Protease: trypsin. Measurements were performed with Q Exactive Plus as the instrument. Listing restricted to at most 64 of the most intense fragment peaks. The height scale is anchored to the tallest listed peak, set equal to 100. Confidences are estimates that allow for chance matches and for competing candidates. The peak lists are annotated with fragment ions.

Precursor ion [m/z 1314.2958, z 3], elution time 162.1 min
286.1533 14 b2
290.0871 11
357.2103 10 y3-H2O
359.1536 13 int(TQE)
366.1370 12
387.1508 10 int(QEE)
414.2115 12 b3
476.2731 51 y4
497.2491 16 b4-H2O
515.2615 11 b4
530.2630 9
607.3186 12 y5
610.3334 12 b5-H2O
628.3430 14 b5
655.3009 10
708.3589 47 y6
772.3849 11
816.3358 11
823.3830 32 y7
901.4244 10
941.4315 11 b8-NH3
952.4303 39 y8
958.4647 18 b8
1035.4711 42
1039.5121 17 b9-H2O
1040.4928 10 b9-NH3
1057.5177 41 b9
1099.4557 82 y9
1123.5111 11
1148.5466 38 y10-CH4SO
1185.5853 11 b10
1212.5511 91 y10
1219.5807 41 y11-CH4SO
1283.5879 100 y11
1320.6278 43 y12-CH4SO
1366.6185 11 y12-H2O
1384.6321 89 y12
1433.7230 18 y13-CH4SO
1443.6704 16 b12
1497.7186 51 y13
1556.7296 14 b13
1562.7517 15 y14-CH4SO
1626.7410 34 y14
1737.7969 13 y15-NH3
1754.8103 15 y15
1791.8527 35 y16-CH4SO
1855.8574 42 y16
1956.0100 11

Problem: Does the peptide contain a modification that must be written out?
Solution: The answer is yes: oxidation on M26.

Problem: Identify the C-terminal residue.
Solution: Lysine, symbol K.

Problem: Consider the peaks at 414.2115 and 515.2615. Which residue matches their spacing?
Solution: The difference is 101.0500, which corresponds to threonine (T), residue mass 101.0477.

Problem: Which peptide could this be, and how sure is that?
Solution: WVQTLSDQVQEELQSSQVTQELTALM(ox)EDTMTEVK (prob. 0.99)

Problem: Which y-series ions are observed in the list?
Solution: y4, y5, y6, y7, y8, y9, y10, y11, y12, y13, y14, y15 and y16.